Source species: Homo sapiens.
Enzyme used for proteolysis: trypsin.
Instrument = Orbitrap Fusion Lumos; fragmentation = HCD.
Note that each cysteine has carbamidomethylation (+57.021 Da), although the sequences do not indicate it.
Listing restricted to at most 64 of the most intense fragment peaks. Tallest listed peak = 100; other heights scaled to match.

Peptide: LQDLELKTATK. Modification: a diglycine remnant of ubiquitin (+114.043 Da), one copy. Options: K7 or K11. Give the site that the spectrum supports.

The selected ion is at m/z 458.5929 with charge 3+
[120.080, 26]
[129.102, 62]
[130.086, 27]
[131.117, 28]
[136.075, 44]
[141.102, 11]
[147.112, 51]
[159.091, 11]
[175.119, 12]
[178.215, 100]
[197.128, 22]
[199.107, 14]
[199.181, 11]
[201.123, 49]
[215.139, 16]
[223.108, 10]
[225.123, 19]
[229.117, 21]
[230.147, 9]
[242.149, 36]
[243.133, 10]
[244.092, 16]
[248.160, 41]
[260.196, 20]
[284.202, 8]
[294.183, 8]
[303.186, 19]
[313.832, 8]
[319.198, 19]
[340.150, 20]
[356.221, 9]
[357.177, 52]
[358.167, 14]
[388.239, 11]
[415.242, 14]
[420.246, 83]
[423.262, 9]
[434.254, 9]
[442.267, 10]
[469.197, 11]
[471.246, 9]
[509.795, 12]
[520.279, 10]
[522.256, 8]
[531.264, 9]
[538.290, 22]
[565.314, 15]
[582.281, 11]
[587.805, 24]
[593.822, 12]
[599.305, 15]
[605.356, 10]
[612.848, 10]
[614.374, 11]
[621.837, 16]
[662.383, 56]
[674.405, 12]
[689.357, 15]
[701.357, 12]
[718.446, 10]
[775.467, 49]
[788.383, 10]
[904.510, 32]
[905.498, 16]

What is seen for y1 at 147.112, y2 at 248.160 and y4 at 420.246 fits K7 and does not fit K11. So it is K7: LQDLELK[+114.0429]TATK.

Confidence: 99%
Fragment ions: 147.112 [y1], 248.160 [y2], 319.198 [y3], 420.246 [y4], 662.383 [y5], 775.467 [y6], 388.239 [y6^2], 904.510 [y7], 242.149 [b2], 357.177 [b3], 599.305 [b5], 129.102 [y1-18], 130.086 [y1-17], 230.147 [y2-18], 621.837 [y10-18^2], 225.123 [b2-17], 340.150 [b3-17], 582.281 [b5-17], 471.246 [internal DLEL]